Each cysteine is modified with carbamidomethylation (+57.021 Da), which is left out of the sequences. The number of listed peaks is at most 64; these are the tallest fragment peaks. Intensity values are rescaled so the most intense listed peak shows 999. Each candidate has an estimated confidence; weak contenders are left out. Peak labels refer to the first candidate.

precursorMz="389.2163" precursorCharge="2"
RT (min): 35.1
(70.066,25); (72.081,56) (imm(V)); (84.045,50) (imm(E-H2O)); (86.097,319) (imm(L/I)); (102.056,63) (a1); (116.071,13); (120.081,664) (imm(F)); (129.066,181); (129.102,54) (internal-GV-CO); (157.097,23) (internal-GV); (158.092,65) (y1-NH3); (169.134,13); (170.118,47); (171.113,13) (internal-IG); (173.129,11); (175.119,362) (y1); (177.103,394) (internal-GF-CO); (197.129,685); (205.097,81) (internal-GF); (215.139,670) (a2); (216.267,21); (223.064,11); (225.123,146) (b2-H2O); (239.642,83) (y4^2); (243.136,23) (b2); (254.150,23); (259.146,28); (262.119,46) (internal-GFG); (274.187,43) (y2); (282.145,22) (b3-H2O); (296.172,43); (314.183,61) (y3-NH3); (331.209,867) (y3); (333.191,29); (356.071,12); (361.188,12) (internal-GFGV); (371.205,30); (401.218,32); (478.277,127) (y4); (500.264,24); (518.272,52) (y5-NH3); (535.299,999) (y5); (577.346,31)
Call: EIGFGVR
Reliability: near certain, 99%
Not ruled out: n/a
Modifications: none | Chemical formula: C35H56N10O10 | Mass error: -0.1 ppm | Matched intensity: 81% | Backbone bonds with an ion: 5 of 6 | Order not fixed by the main ion series: E1-I2

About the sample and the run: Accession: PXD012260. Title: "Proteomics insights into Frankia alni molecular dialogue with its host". Species sampled: Frankia alni ACN14a. Protease used: trypsin. Instrument = Q Exactive.